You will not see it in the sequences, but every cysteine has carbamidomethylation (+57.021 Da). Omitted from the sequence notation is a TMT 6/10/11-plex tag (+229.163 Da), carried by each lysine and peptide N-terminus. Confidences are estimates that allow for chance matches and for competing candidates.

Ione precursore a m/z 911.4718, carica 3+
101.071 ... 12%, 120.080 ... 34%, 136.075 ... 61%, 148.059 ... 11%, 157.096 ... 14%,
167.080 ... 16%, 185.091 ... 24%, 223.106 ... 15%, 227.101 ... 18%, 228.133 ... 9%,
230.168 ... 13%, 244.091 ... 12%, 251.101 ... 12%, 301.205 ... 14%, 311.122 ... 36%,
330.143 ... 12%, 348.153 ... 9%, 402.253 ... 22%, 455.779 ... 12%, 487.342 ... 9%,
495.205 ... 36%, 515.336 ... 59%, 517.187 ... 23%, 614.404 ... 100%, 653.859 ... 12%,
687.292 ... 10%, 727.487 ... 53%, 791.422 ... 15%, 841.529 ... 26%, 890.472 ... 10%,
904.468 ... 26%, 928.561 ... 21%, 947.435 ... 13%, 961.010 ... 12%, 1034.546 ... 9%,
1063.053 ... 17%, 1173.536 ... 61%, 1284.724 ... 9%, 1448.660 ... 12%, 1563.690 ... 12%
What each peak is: no ion series assigned
Call: no reliable match

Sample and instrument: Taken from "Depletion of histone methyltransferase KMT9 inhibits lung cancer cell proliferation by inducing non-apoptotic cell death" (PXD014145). Sample origin: Homo sapiens. Recorded for this sample: strain: A549; material: cells; time: 3 days after transfection; medium: DMEM with 10% fetal calf serum; mixed conditions: siControl and siKMT9alpha knock-down, 4 replicates each. Digested with trypsin. Fragment spectra were generated by HCD and measured on Q Exactive.